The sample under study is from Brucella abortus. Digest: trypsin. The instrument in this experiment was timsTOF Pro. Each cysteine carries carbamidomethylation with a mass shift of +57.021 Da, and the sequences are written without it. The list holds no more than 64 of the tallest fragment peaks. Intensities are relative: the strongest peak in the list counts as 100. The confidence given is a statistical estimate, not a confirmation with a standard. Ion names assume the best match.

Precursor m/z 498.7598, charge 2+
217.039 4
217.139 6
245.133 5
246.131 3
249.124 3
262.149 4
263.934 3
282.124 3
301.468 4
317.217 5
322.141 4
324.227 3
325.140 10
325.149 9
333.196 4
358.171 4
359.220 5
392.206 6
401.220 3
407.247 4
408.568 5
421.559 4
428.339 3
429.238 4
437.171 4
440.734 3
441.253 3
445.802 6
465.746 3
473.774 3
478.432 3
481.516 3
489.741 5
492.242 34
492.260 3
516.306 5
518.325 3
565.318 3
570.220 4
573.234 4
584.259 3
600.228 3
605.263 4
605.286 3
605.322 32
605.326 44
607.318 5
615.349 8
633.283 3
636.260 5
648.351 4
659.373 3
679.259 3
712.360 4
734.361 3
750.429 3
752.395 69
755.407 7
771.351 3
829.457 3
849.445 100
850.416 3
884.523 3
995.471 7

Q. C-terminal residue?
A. R = arginine.

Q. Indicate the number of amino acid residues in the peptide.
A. Peptide length = 8 residues.

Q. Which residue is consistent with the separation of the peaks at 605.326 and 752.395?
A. The two peaks differ by 147.069; this matches phenylalanine (F), residue mass 147.068.

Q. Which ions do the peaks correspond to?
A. 262.149 y2, 492.242 y4, 605.326 y5, 752.395 y6, 849.445 y7, 245.133 b2

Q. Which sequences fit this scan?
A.
- FPFLTESR (very high)

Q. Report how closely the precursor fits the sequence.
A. Calculated m/z 498.7611 implies an error of -2.6 ppm.

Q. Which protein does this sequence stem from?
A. Hydrolase, haloacid dehalogenase-like family (BruAb1_0514, Q57EM9), residues 126 to 133.

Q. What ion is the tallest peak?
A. Peak m/z 849.445 -> y7: the last 7 residues (PFLTESR), charge 1+.